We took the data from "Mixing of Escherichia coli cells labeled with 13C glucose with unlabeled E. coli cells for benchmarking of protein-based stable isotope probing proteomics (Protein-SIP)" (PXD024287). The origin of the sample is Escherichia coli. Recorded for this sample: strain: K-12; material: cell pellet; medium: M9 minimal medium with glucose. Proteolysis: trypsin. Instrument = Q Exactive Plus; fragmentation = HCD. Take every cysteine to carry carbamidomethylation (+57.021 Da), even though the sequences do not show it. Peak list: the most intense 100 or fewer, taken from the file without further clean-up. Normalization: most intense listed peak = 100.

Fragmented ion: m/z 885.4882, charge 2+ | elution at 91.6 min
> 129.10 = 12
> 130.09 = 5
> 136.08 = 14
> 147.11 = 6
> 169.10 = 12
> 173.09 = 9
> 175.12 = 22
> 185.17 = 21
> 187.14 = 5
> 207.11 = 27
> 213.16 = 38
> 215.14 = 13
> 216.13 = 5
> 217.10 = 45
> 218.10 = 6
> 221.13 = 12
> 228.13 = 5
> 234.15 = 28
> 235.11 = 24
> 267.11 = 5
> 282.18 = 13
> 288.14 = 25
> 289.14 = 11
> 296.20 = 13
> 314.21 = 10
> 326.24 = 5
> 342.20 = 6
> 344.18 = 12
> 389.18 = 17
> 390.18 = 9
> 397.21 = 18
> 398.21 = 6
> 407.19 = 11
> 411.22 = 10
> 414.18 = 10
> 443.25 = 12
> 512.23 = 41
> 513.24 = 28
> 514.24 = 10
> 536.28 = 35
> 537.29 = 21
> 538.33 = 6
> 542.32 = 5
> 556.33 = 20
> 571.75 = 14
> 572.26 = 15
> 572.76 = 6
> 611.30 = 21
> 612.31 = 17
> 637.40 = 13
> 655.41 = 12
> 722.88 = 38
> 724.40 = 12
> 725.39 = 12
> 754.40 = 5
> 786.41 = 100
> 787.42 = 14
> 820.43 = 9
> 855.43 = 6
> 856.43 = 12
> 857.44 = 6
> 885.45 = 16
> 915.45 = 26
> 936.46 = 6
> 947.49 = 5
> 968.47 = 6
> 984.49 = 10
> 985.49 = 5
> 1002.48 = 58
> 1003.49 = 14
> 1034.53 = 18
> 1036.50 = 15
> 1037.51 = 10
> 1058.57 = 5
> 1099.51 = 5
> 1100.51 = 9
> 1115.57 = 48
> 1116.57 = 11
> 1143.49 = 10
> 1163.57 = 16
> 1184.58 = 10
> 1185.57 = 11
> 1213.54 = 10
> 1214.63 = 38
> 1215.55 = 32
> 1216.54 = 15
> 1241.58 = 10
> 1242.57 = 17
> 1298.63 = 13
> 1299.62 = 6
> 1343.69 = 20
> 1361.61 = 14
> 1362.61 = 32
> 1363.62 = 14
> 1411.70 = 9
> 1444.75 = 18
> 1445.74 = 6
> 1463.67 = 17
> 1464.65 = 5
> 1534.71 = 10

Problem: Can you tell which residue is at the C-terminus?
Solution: Arginine, written R.

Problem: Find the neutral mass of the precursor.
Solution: From (m/z − 1.00728) × 2 we get 1768.962 Da.

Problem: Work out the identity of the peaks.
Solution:
* 175.12 = y1 +R
* 786.41 = y8
* 915.45 = y9 +E
* 1002.48 = y10 +S
* 1115.57 = y11 +L
* 1214.63 = y12 +V
* 1343.69 = y13 +E
* 213.16 = b2 +LV
* 314.21 = b3 +T
* 556.33 = b5 +LE
* 655.41 = b6 +V
* 984.49 = y10-H2O
* 820.43 = y16-NH3(2+)
* 296.20 = b3-H2O
* 538.33 = b5-H2O
* 637.40 = b6-H2O
* 185.17 = a2
* 342.20 = internal-LEV
* 344.18 = internal-TLE
* 443.25 = internal-VTLE
* 985.49 = y10-H2O+i
* 1003.49 = y10+i
* 1116.57 = y11+i

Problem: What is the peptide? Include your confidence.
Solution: {"LVTLEVLSEPGASAIDR": "99%"}
Looks chimeric with: FSATFDDQMLVDYSK, 2+, precursor 883.90. Ions: y1 147.11, y2 234.15, b2 235.11, y3 397.21, b4 407.19, y4 512.23, y5 611.30, y10 1213.54